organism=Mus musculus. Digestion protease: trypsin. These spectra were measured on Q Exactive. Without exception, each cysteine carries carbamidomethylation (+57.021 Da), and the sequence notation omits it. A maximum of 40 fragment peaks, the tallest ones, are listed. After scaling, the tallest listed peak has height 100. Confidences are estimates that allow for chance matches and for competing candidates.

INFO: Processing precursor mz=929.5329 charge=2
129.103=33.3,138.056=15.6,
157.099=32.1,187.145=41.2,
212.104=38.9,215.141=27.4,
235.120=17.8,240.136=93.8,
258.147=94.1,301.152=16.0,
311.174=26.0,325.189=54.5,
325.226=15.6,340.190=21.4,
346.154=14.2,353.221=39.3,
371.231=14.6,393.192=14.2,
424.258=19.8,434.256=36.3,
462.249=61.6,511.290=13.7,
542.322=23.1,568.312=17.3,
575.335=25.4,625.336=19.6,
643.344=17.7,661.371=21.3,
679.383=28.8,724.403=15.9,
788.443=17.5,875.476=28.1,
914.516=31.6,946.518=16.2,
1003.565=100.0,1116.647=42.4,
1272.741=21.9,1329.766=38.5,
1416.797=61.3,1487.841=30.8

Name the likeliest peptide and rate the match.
{"GVTIASGGVLPNIHPELLA": 0.99}

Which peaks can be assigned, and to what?
1003.565 = y9, 258.147 = b3, 240.136 = b3-H2O, 462.249 = internal PNIH, 1416.797 = y14, 325.189 = internal LPN, 1116.647 = y10, 187.145 = internal TI-CO, 353.221 = b4-H2O, 212.104 = internal PN, 1329.766 = y13, 129.103 = a2, 157.099 = b2, 1487.841 = y15, 679.383 = y6, 215.141 = internal TI, 542.322 = y5, 1272.741 = y12, 340.190 = internal PEL, 661.371 = y6-H2O, 424.258 = b5-H2O, 625.336 = b8-H2O, 235.120 = internal HP, 643.344 = b8, 568.312 = b7-H2O, 301.152 = internal SGGV, 724.403 = b9-H2O, 371.231 = b4, 511.290 = b6-H2O

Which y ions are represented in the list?
y5, y6, y9, y10, y12, y13, y14 and y15.

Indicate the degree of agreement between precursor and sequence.
By calculation the m/z is 929.5253, which means an error of +8.2 ppm.

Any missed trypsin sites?
There are none.

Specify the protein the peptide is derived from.
Core histone macro-H2A.1 (Macroh2a1, Q9QZQ8), residues 97 to 115.